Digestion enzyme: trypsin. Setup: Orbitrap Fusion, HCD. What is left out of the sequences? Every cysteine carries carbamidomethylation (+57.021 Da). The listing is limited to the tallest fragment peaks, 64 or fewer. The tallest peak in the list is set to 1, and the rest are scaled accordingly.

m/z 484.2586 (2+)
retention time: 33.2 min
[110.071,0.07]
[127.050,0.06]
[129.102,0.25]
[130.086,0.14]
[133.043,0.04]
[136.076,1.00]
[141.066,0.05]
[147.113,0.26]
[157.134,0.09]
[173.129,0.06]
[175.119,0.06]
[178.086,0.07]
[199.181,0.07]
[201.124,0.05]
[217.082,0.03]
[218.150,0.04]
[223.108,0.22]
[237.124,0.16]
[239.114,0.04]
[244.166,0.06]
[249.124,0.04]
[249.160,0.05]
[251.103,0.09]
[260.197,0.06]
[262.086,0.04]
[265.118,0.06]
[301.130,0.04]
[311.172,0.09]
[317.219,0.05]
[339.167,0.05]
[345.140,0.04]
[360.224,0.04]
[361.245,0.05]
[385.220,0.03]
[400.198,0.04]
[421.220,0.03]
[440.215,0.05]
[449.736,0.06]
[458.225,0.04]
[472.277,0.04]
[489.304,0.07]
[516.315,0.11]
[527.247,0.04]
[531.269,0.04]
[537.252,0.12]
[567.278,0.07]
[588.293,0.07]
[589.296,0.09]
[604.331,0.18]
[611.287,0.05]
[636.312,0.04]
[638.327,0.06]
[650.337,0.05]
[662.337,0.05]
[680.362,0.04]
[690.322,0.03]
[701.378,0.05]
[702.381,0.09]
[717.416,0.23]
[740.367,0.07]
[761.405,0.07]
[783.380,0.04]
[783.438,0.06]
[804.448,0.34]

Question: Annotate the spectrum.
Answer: 129.102 [y(1)-H2O]; 130.086 [y(1)-NH3]; 136.076 [imm Y]; 147.113 [y(1)]; 173.129 [int(SI-CO)]; 201.124 [int(SI)]; 223.108 [a(2)]; 251.103 [b(2)]; 260.197 [y(2)]; 345.140 [int(DQT)]; 361.245 [y(3)]; 458.225 [int(IDQT)]; 472.277 [y(4)-NH3]; 489.304 [y(4)]; 604.331 [y(5)]; 717.416 [y(6)]; 804.448 [y(7)]

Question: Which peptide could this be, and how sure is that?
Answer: YSIDQTIK
Certainty: very strong

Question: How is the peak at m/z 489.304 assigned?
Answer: m/z 489.304 is y(4): the last 4 residues (QTIK), charge 1+.

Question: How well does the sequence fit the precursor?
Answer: theoretical_mz=484.2584; error=+0.4 ppm.